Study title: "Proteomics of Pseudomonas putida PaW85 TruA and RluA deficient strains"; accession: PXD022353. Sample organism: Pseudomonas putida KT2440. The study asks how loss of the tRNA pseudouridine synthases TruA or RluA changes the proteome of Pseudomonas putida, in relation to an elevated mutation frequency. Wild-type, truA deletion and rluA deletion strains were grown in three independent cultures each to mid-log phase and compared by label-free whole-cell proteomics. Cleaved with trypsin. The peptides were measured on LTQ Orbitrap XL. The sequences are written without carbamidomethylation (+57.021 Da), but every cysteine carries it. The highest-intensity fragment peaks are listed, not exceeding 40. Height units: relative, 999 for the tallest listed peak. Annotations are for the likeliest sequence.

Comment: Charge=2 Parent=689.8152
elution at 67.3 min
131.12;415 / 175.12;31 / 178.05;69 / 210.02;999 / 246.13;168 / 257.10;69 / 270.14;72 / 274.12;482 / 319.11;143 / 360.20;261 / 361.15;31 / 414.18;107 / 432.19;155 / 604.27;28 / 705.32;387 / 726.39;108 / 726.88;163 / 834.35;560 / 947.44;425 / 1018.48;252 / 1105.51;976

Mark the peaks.
175.12 y1 +R | 360.20 y4 +GGA | 705.32 y7 +TED | 834.35 y8 +E | 947.44 y9 +L | 1018.48 y10 +A | 1105.51 y11 +S | 274.12 b2 +IC | 361.15 b3 +S | 432.19 b4 +A | 414.18 b4-H2O | 246.13 a2 | 319.11 CSA internal

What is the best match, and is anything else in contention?
ICSALETEDGGAR
Confidence: 99%

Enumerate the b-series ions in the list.
b2, b3 and b4.

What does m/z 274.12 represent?
The peak at m/z 274.12 comes from b2, that is, the first 2 residues (IC), charge 1+.